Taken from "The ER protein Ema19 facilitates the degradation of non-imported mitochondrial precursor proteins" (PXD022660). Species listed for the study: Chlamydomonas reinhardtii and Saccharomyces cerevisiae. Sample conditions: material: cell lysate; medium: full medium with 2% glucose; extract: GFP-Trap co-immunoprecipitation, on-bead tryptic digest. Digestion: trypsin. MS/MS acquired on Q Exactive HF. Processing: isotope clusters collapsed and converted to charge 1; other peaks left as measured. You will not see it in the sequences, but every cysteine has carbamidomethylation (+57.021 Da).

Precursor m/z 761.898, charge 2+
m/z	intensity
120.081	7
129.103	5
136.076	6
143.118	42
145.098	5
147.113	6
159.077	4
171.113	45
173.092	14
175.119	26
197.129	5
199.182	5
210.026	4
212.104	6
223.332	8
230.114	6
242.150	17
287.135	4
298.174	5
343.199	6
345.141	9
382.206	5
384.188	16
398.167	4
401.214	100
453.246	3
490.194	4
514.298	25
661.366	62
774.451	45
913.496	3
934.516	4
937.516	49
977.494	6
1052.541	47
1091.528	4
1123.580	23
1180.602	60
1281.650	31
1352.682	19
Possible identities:
  GIATGADYIFIPER | 99%
PTMs: none
Molecular formula: C70H107N17O21
Calculated monoisotopic mass: 1521.7827 Da
Source protein: ATP-dependent 6-phosphofructokinase subunit alpha (PFK1, P16861)
Location: 410-423
Specificity: one end was not made by the enzyme
Interpreted peaks: 175.119 = y1+ | 401.214 = y3+ | 514.298 = y4+ | 661.366 = y5+ | 774.451 = y6+ | 937.516 = y7+ | 1052.541 = y8+ | 1123.580 = y9+ | 1180.602 = y10+ | 1281.650 = y11+ | 1352.682 = y12+ | 171.113 = b2+ | 242.150 = b3+ | 343.199 = b4+ | 287.135 = y2-NH3+ | 384.188 = y3-NH3+ | 382.206 = b5-H2O+ | 453.246 = b6-H2O+ | 143.118 = a2+ | 145.098 = AT-CO internal | 159.077 = TG internal | 173.092 = AT internal | 212.104 = ATG-H2O internal | 230.114 = ATG internal | 345.141 = TGAD internal | 120.081 = imm. F | 136.076 = imm. Y